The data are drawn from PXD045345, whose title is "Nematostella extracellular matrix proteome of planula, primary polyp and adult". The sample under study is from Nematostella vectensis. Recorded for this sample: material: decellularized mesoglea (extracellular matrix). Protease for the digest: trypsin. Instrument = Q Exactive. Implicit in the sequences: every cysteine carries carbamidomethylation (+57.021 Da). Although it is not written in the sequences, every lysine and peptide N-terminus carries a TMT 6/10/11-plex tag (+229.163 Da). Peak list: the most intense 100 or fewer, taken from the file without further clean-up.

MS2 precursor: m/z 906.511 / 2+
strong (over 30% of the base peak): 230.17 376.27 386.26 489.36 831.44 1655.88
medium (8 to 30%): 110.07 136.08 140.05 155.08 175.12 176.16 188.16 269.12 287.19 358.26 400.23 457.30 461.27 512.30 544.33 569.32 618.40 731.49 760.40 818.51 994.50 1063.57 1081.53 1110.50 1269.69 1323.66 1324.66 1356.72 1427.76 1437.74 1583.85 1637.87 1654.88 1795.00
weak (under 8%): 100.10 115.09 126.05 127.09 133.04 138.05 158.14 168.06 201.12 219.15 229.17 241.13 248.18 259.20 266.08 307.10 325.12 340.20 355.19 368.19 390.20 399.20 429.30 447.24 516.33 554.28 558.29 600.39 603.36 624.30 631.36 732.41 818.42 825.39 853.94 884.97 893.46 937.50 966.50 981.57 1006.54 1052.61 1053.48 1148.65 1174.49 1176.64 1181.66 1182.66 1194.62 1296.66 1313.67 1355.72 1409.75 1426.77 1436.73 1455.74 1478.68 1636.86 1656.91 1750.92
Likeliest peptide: GVASSEAYSLEIK (very high)
Chemical formula: C75[13C]8H136N16[15N]2O26
Explained intensity: 51%
Bonds covered: 12 of 12
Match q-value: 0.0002
From protein: beta-N-acetylhexosaminidase (NEMVEDRAFT_v1g241973, A7S0E8)
Taxon: Nematostella vectensis
Order not fixed by the main ion series: none
Peaks accounted for: 376.27 -> y1, 489.36 -> y2, 618.40 -> y3, 731.49 -> y4, 818.51 -> y5, 981.57 -> y6, 1052.61 -> y7, 1181.66 -> y8, 1355.72 -> y10, 1426.77 -> y11, 287.19 -> b1, 386.26 -> b2, 457.30 -> b3, 544.33 -> b4, 631.36 -> b5, 760.40 -> b6, 831.44 -> b7, 994.50 -> b8, 1081.53 -> b9, 1194.62 -> b10, 1323.66 -> b11, 1436.73 -> b12, 600.39 -> y3-H2O, 259.20 -> a1, 358.26 -> a2, 429.30 -> a3, 516.33 -> a4, 603.36 -> a5, 732.41 -> a6, 966.50 -> a8, 201.12 -> internal SL, 136.08 -> imm(Y), 230.17 -> tag ion